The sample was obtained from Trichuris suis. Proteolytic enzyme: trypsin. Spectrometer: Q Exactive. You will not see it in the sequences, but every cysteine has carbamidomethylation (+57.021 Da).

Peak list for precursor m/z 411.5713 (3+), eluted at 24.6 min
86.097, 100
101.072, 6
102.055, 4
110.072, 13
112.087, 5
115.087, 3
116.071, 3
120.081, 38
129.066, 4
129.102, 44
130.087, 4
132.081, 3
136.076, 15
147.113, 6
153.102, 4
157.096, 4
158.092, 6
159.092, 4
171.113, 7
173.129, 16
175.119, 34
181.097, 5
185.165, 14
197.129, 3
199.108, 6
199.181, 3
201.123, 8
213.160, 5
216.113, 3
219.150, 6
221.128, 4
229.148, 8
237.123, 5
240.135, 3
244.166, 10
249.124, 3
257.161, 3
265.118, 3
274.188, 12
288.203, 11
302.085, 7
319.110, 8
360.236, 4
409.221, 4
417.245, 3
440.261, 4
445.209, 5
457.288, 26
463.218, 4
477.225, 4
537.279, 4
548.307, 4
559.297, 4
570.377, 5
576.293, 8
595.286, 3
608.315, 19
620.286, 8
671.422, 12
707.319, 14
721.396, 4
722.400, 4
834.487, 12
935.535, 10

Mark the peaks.
imm(L/I) = 86.10; imm(R-NH3) = 112.09; imm(Y) = 136.08; y1-NH3 = 158.09; int(PT-CO) = 171.11; a2 = 173.13; y1 = 175.12; int(PT-H2O) = 181.10; int(PT) = 199.11; b2 = 201.12; y4++ = 229.15; int(TY-CO) = 237.12; int(TY) = 265.12; y3 = 360.24; y4-NH3 = 440.26; y4 = 457.29; int(PTYT) = 463.22; y5 = 570.38; y6 = 671.42; y7 = 834.49; y8 = 935.54

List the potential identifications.
ISPTYTLPGKR
Conf.: 0.99

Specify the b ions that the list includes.
b2.

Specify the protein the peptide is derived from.
Galectin domain-containing protein (M513_04728, A0A085MAY9), residues 1131 to 1141 (not unique: other genes encoding it, 1).